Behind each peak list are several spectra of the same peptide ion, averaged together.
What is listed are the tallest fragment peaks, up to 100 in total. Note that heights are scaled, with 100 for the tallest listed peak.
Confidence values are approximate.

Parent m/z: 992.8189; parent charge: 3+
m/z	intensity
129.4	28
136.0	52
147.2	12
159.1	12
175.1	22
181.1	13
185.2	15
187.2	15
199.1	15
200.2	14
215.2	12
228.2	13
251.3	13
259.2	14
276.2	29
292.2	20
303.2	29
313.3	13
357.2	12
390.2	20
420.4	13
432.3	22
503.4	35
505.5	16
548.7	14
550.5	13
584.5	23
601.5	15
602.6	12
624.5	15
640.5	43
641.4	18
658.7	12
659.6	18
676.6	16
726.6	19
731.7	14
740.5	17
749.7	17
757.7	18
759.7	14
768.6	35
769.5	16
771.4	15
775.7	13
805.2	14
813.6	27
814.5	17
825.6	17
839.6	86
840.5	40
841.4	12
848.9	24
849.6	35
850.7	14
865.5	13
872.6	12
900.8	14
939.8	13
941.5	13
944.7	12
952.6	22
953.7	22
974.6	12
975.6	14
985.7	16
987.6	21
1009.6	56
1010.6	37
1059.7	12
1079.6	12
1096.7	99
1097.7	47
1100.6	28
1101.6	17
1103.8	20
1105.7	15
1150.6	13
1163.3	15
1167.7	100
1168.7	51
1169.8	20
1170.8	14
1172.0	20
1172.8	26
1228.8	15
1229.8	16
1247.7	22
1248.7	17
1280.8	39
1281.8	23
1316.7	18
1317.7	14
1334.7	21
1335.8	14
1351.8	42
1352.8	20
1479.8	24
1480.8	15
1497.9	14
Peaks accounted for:
175.1,y1 +R
303.2,y2 +Q
432.3,y3 +E
640.5,y5 +HA
768.6,y6 +Q
839.6,y7 +A
420.4,y7++
952.6,y8 +I
1009.6,y9 +G
505.5,y9++
1096.7,y10 +S
1167.7,y11 +A
584.5,y11++
1280.8,y12 +L
1351.8,y13 +A
676.6,y13++
1479.8,y14 +Q
740.5,y14++
865.5,y16++ +SY
1103.8,y20++
276.2,b2 +FQ
390.2,b3 +N
771.4,b6 +LMH
872.6,b7 +T
985.7,b8 +L
1100.6,b9 +D
1247.7,b10 +F
624.5,b10++
1334.7,b11 +S
1497.9,b12 +Y
749.7,b12++
813.6,b13++ +Q
1079.6,y10-NH3
1150.6,y11-NH3
259.2,b2-NH3
1316.7,b11-H2O
975.6,b17-H2O++
503.4,b4 or y4
1228.8,b22-H2O++ or y22-H2O++
136.0,Y immonium
641.4,y5 13C
769.5,y6 13C
840.5,y7 13C
1010.6,y9 13C
1097.7,y10 13C
1101.6,b9 13C
1168.7,y11 13C
1248.7,b10 13C
1281.8,y12 13C
1335.8,b11 13C
1352.8,y13 13C
ID: FQNLMHTLDFSYQALASGIAQHAEQR (prob. 0.99)
Monoisotopic mass: 2975.4348 Da; Cleavages seen: 21 of 25; Order not shown by the fragments: F1-Q2, L4-H6, H22-A23

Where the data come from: The sample material stems from Zea mays. Fragmentation technique: HCD. Expect fragment mass errors of up to 0.5 m/z.